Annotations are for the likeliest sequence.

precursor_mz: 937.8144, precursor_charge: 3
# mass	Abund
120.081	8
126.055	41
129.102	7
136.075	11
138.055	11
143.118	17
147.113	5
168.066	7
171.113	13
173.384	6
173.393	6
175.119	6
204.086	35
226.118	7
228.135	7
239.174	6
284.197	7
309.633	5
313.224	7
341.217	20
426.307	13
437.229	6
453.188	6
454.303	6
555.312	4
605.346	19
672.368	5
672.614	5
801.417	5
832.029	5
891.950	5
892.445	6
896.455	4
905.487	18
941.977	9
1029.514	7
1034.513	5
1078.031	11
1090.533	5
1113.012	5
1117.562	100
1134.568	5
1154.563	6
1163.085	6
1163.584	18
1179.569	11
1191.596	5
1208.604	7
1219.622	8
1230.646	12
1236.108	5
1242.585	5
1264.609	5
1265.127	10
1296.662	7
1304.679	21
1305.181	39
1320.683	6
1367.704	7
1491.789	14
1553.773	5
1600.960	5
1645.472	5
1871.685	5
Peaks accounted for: 175.119: y1, 605.346: y5, 905.487: y8, 1117.562: y10, 1230.646: y11, 1367.704: y12, 1553.773: y13, 941.977: y16++, 1034.513: y18++, 1179.569: y19++, 1236.108: y20++, 1264.609: y21++, 171.113: b2, 284.197: b3, 341.217: b4, 454.303: b5, 896.455: b15++, 143.118: a2, 313.224: a4, 426.307: a5, 226.118: internal QP, 437.229: internal WHI, 453.188: internal EWH, 136.075: imm. Y
Suggested sequence: GLLGLS(+203.08)NATVEWHIPDTAQPGIYR
Confidence: moderate, 70%
Close rivals: GLLGLSN(+203.08)ATVEWHIPDTAQPGIYR (very weak, 15%)
The site of the modification is ambiguous.
Measured neutral mass: 2810.421 Da

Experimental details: Sample conditions: organism: human gut microbiota; material: fecal microbes (stool). Protein digestion was performed with trypsin. Data were collected with HCD fragmentation on Orbitrap Fusion.